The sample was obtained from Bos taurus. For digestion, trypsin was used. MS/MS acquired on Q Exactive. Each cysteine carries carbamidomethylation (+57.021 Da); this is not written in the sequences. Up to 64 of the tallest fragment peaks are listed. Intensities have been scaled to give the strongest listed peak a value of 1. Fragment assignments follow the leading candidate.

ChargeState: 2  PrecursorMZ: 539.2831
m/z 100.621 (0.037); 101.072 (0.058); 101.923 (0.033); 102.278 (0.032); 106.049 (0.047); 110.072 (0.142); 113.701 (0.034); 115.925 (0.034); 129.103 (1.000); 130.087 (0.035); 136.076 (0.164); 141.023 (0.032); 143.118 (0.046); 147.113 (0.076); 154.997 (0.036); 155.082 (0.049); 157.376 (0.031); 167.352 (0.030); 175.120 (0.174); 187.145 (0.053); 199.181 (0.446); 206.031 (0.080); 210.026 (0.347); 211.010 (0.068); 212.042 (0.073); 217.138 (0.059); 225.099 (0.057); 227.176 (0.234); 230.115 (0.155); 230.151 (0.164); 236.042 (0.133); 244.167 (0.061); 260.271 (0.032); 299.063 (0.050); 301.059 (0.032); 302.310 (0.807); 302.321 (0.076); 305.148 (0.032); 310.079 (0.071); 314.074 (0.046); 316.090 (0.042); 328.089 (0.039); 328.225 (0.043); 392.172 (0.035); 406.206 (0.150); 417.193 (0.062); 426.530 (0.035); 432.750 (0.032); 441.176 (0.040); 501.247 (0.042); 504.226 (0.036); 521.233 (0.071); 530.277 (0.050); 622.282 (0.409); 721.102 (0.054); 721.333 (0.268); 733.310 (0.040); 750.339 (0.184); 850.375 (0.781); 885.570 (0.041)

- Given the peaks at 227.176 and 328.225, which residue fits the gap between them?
  A gap of 101.049 fits threonine (T), residue mass 101.048.

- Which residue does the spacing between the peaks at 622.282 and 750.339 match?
  Measured gap 128.057 versus residue mass 128.059: a match to glutamine (Q).

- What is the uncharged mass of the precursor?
  Neutral mass = 2 × (m/z − 1.00728) = 1076.552 Da.

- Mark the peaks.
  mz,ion
101.072,immonium Q
175.120,y1
199.181,a2
227.176,b2
328.225,b3
406.206,y4
417.193,y8-H2O++
521.233,y5
530.277,precursor-H2O++
622.282,y6
733.310,y7-NH3
750.339,y7

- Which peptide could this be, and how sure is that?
    LLTQTDSSGR [0.99]